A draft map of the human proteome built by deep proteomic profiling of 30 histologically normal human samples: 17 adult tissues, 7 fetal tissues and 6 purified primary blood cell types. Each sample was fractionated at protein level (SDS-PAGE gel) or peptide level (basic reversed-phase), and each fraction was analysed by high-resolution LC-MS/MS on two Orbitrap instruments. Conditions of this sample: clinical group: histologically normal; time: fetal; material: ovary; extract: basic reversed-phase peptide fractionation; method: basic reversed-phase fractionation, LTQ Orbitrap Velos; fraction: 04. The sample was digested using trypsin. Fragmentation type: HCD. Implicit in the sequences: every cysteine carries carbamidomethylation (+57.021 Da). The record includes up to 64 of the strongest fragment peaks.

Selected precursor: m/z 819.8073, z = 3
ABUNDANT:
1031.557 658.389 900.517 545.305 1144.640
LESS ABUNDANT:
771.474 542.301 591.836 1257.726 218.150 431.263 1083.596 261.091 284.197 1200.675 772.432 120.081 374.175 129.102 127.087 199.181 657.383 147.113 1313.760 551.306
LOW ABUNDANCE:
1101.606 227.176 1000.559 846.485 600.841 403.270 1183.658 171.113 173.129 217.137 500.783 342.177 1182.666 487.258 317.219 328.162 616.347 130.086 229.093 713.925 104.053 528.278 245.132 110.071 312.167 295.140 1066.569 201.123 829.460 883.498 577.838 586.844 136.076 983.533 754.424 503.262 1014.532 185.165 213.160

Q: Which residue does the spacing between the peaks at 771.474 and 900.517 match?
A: Gap 129.043: glutamate (E), residue mass 129.043.

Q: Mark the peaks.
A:
- 147.11: y1 +K
- 218.15: y2 +A
- 317.22: y3 +V
- 658.39: y6 +INN
- 771.47: y7 +L
- 900.52: y8 +E
- 1031.56: y9 +M
- 1144.64: y10 +I
- 1257.73: y11 +L
- 171.11: b2 +IG
- 284.20: b3 +L
- 431.26: b4 +F
- 545.31: b6 +GG
- 616.35: b7 +A
- 772.43: b9 +GV
- 829.46: b10 +G
- 1000.56: b11 +K[+43.0058]
- 500.78: b11^2
- 1101.61: b12 +T
- 551.31: b12^2
- 1200.68: b13 +V
- 600.84: b13^2
- 1313.76: b14 +L
- 657.38: b14^2
- 713.93: b15^2 +I
- 129.10: y1-18
- 130.09: y1-17
- 201.12: y2-17
- 528.28: y5-17
- 1014.53: y9-17
- 754.42: b9-18
- 983.53: b11-17
- 1083.60: b12-18
- 542.30: b12-18^2
- 1182.67: b13-18
- 1183.66: b13-17
- 591.84: b13-18^2
- 403.27: a4
- 185.17: int(VL-28)
- 199.18: int(LI-28)
- 213.16: int(VL)
- 217.14: int(IM-28)
- 227.18: int(LI)
- 229.09: int(NN)
- 245.13: int(IM)
- 261.09: int(ME)
- 328.16: int(NNV)
- 342.18: int(INN)
- 374.18: int(IME)
- 487.26: int(LIME)
- 104.05: immonium M
- 120.08: immonium F

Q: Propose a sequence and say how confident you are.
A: IGLFGGAGVGK[+43.0058]TVLIMELINNVAK
P(correct): 0.99
Also possible: none found

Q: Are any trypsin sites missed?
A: No missed sites.

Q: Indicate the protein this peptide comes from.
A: ATP synthase F(1) complex subunit beta, mitochondrial (ATP5F1B, P06576), residues 202 to 225.